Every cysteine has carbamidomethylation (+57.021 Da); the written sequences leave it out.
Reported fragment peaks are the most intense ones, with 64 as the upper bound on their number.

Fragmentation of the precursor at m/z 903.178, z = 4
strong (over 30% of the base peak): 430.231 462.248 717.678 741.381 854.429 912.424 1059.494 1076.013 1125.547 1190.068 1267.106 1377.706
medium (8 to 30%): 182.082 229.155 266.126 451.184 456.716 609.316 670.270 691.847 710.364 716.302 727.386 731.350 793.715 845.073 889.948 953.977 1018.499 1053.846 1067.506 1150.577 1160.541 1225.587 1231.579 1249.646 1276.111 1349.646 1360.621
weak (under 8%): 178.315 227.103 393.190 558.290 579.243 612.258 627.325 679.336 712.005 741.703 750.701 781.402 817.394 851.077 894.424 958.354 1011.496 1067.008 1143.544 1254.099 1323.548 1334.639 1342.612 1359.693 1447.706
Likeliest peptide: LRREGDHEFLEVPEAQEDVEATFPVHQPGN[+0.9840]Y
Estimated confidence: good, 95%
Mods: deamidation on N30
Formula: C159H233N43O54
Theoretical neutral mass: 3608.6808 Da
Matched intensity: 79%
Cleavages seen: 18 of 30
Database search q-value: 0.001
Protein match: Alpha-1B-glycoprotein (A1BG, P04217)
Organism: Homo sapiens
Neutral mass: 3608.683 Da
Ion assignments:
y1+: 182.082
internal-PE: 227.103
internal-HQ: 266.126
y4+: 451.184
y8++: 456.716
internal-PVHQ: 462.248
y5+: 579.243
b10++: 627.325
internal-PEAQED: 670.270
b17+++: 679.336
b11++: 691.847
b6-NH3+: 710.364
y6+: 716.302
b18+++: 717.678
b6+: 727.386
b12++: 741.381
b19+++: 750.701
b20+++: 793.715
b21+++: 817.394
b22+++: 851.077
b14++: 854.429
b15++: 889.948
y8+: 912.424
b16++: 953.977
b17++: 1018.499
b27+++: 1053.846
y9+: 1059.494
b18-H2O++: 1067.008
b18-NH3++: 1067.506
b18++: 1076.013
b19++: 1125.547
b30+++: 1143.544
y10+: 1160.541
b20++: 1190.068
b21++: 1225.587
y11+: 1231.579
b22-H2O++: 1267.106
b22++: 1276.111
y12-H2O+: 1342.612
b23++: 1349.646
y12+: 1360.621
b25++: 1447.706

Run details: Organism: Homo sapiens. Sample details: method: Orbitrap Fusion Lumos, chymotrypsin digest, EThcD. Enzyme used for proteolysis: chymotrypsin. Precursors were fragmented using HCD.